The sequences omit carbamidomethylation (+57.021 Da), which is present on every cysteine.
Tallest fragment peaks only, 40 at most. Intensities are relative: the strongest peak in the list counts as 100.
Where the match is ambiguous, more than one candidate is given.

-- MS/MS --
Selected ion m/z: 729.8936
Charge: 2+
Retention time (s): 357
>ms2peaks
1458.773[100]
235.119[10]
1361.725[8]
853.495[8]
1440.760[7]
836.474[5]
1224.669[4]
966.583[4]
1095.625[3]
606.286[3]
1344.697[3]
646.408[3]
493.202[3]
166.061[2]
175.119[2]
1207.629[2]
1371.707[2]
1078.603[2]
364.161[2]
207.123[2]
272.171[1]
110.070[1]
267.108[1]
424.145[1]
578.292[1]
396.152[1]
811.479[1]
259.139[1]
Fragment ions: 175.119 -> y1+ +R, 272.171 -> y2+ +P, 853.495 -> y7+, 966.583 -> y8+ +L, 1095.625 -> y9+ +E, 1224.669 -> y10+ +E, 1361.725 -> y11+ +H, 235.119 -> b2+ +PH, 364.161 -> b3+ +E, 493.202 -> b4+ +E, 606.286 -> b5+ +L, 836.474 -> y7-NH3+, 1078.603 -> y9-NH3+, 1344.697 -> y11-NH3+, 207.123 -> a2+, 578.292 -> a5+, 1458.773 -> prec+, 396.152 -> int HEE, 110.070 -> immonium H
Plausible peptides:
#1 PHEELPSLQRPR (0.99)
PTMs: none
Calculated mass: 1457.7739 Da
Precursor error: -0.9 ppm
Explained intensity: 89%
Bonds covered: 7 of 11

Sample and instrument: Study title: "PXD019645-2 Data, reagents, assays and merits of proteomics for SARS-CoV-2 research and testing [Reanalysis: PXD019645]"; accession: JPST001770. The protein sample was treated with trypsin for digestion. The instrument in this experiment was Orbitrap Fusion Lumos.